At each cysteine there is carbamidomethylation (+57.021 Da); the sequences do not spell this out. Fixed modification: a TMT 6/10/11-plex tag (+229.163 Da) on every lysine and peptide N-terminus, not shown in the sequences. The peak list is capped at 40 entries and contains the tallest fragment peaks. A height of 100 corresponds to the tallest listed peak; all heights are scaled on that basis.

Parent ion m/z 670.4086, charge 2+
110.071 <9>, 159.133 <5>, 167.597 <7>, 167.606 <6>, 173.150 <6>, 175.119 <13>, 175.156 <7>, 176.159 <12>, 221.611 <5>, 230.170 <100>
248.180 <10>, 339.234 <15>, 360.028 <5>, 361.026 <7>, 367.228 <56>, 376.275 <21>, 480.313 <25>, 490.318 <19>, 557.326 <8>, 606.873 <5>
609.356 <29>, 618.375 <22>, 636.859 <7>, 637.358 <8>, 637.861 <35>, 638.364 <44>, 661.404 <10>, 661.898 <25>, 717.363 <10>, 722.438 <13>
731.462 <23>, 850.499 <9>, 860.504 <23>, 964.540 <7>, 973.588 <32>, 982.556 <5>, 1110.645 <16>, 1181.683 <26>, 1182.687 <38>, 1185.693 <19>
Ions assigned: 376.275 is y1, 490.318 is y2, 618.375 is y3, 731.462 is y4, 860.504 is y5, 973.588 is y6, 367.228 is b1, 480.313 is b2, 609.356 is b3, 722.438 is b4, 850.499 is b5, 964.540 is b6, 339.234 is a1, 661.404 is precursor-H2O++, 661.898 is precursor-NH3++, 110.071 is immonium H, 230.170 is intact tag
Top hit: HLELQNK
Reliability: 0.99
Could also be: none found
Formula: C54[13C]8H104N14[15N]2O16
Precursor mass error: +0.1 ppm
Explained intensity: 59%
Backbone bonds with an ion: 6 of 6
Species: Oceanidesulfovibrio marinus

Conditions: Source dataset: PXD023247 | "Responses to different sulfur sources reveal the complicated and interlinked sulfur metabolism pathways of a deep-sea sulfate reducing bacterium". Species of origin: Oceanidesulfovibrio marinus. Sample conditions: run type: fraction series; strain: CS1; material: cells. Digestion of the proteins employed trypsin. Acquisition details: instrument Q Exactive Plus, fragmentation HCD.